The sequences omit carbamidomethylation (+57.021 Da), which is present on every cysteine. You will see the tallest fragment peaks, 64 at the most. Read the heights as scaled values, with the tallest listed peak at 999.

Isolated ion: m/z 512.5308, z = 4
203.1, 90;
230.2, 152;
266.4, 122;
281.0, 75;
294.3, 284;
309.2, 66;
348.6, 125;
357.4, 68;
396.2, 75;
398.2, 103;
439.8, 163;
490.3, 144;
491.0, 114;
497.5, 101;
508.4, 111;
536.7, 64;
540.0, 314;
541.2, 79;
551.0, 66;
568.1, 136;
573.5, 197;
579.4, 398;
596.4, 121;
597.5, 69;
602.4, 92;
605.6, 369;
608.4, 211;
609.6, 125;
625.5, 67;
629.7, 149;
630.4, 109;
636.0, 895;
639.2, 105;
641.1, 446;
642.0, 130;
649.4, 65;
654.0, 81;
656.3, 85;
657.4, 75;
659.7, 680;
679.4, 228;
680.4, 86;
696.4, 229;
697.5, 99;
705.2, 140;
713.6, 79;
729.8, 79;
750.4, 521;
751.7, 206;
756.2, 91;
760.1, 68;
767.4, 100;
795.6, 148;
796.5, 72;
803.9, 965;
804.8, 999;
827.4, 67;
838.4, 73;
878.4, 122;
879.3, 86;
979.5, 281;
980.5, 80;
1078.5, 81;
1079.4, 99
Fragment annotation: {"294.3": "y2 +FK", "608.4": "y5 +GQE", "679.4": "y6 +A", "750.4": "y7 +A", "878.4": "y8 +K", "439.8": "y8^2", "490.3": "y9^2 +T", "540.0": "y10^2 +V", "605.6": "y11^2 +M", "641.1": "y12^2 +A", "705.2": "y13^2 +Q", "803.9": "y15^2 +PT", "579.4": "y16^3 +K", "636.0": "y18^3 +GL", "659.7": "y19^3 +A", "767.4": "b8", "838.4": "b9 +A", "649.4": "b13^2", "596.4": "y11-18^2", "508.4": "prec-18^4", "680.4": "y6+i", "879.3": "y8+i"}
Proposed peptides:
#1 AAGLKPTQAMVTKAAGQEFK	firm, 99%
Mods: none
Molecular formula: C90H151N25O27S
Monoisotopic mass: 2046.0932 Da
Mass error: +0.4 ppm
Backbone bonds with an ion: 14 of 19
Protein's organism: Caenorhabditis elegans
Measured neutral mass: 2046.094 Da
Order not fixed by the main ion series: G3-L4, P6-T7, G16-E18, F19-K20

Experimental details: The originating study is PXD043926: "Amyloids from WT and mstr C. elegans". Sample origin: Caenorhabditis elegans. Young adult worms homogenized in NP-40 lysis buffer, Benzonase-treated; insoluble pellet washed, amyloids recovered in water washes and salted out with 200 mM NaCl; trypsin and chymotrypsin digestion; Orbitrap Fusion Lumos LC-MS/MS. Sample conditions: strain: N2; genotype: wild type; material: whole worms; time: young adult; extract: amyloid enrichment (water-recovered, NaCl-precipitated insoluble fraction). Proteolytic enzyme: trypsin. The fragmentation method was HCD, and the measurements were made on Orbitrap Fusion Lumos. Fragment m/z values are accurate only to about 0.5.